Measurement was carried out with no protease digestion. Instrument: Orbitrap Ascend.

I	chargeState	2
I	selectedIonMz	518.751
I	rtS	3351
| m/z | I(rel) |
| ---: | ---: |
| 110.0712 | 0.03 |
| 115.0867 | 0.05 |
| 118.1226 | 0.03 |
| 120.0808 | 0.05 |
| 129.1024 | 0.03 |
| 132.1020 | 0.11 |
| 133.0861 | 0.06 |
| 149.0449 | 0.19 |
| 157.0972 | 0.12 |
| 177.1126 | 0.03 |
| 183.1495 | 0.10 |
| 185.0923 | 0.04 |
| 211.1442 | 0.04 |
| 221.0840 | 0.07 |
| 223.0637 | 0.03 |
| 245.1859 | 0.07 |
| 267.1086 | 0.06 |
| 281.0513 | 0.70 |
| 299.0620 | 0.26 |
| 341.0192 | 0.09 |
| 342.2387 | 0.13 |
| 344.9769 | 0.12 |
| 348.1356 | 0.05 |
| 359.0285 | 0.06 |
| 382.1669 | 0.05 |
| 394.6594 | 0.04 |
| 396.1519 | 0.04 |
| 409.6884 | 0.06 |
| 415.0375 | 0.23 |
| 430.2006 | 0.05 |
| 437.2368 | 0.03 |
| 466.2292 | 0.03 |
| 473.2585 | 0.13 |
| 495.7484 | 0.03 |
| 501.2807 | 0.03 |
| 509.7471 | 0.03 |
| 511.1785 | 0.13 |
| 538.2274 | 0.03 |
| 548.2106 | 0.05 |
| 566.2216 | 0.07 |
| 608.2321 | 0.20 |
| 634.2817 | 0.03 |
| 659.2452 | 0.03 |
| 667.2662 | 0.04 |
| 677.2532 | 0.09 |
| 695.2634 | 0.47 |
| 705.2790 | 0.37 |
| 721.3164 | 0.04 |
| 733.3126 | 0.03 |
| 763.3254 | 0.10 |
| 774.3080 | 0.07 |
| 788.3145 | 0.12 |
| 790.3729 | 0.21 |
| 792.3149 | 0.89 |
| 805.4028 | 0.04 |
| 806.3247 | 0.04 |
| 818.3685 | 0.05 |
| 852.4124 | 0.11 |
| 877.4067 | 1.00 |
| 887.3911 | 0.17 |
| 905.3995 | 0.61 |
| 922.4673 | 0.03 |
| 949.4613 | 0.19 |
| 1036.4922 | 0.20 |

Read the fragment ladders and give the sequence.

The precursor, m/z 518.751 with charge state 2+, has neutral mass 1035.487 Da.

For the y series, read from the C-terminus and start from water plus a proton (19.018):
y1 132.1020: +113.0842 = L/I
y2 245.1859: +113.0839 = L/I
y3 342.2387: +97.0528 = P
y? 852.4124: +510.1737 = a stretch of undetermined residues
y? 949.4613: +97.0489 = P
Final y -> MH+: 87.03 = S

b series, N-terminal residue first, counted from a proton (1.007):
b2 185.0923: +184.0850 = a gap consistent with P + S
b? 566.2216: +381.1293 = a stretch of undetermined residues
b? 695.2634: +129.0418 = E
b? 792.3149: +97.0515 = P
b? 905.3995: +113.0846 = L/I
From the last b ion to the whole peptide (MH+, less water): 113.08 = L/I

From these steps alone: SP<381.1293>EPLL. Read L as L or I.

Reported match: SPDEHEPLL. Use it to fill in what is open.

381.1293 Da is DEH, whose residues add up to 381.128.
Peptide mass: 1035.487 Da (calculated).

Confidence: 99%
Fragment annotation:
mz,ion
110.0712,immonium H
132.1020,y1
157.0972,a2
185.0923,b2
245.1859,y2
342.2387,y3
348.1356,b6++
396.1519,internal EHE
466.2292,y8-H2O++
509.7471,precursor-H2O++
511.1785,internal DEHE
538.2274,a5
548.2106,b5-H2O
566.2216,b5
608.2321,internal PDEHE
667.2662,a6
677.2532,b6-H2O
695.2634,b6
705.2790,internal PDEHEP
774.3080,b7-H2O
792.3149,b7
852.4124,y7
877.4067,a8
887.3911,b8-H2O
905.3995,b8
949.4613,y8
1036.4922,precursor